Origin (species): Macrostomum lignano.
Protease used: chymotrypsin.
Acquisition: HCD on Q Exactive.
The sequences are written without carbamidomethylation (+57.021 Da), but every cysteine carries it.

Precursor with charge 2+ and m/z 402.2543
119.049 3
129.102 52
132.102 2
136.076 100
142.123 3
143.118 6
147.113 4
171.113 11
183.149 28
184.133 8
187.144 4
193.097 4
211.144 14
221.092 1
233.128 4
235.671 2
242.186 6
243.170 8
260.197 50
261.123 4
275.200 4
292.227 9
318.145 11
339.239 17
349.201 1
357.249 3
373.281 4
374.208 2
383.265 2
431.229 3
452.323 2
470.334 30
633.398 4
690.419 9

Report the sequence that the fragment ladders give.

The precursor ion at m/z 402.2543 carries charge 2+, so its neutral mass is 802.494 Da.

The y ladder begins at 19.018 (water plus a proton) and is read from the C-terminus:
y1 132.102: +113.084 = L/I
y2 260.197: +128.095 = K
y3 373.281: +113.084 = L/I
y4 470.334: +97.053 = P
y5 633.398: +163.064 = Y
y6 690.419: +57.021 = G
Difference between MH+ and the last y ion: 113.08 = L/I

b series, N-terminal residue first, counted from a proton (1.007):
b2 171.113: +170.106 = a gap that could be A + V, or G + L/I
b4 431.229: +260.116 = a gap that could be L/I + M(+15.99), or P + Y
Spacing between the final b ion and MH+ minus water: 354.26 = a gap (residues unknown)

Matched to IGYPIKL, 802.495 Da calc. The masses do not tell L from I, so that choice is not read from the ladders.

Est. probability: 0.99
Peaks accounted for:
m/z 132.102: y1
m/z 260.197: y2
m/z 373.281: y3
m/z 470.334: y4
m/z 235.671: y4++
m/z 633.398: y5
m/z 690.419: y6
m/z 171.113: b2
m/z 431.229: b4
m/z 242.186: y2-H2O
m/z 243.170: y2-NH3
m/z 452.323: y4-H2O
m/z 143.118: a2
m/z 183.149: internal PI-CO
m/z 193.097: internal GY-CO
m/z 211.144: internal PI
m/z 221.092: internal GY
m/z 233.128: internal YP-CO
m/z 261.123: internal YP
m/z 318.145: internal GYP
m/z 339.239: internal PIK
m/z 374.208: internal YPI
m/z 136.076: imm(Y)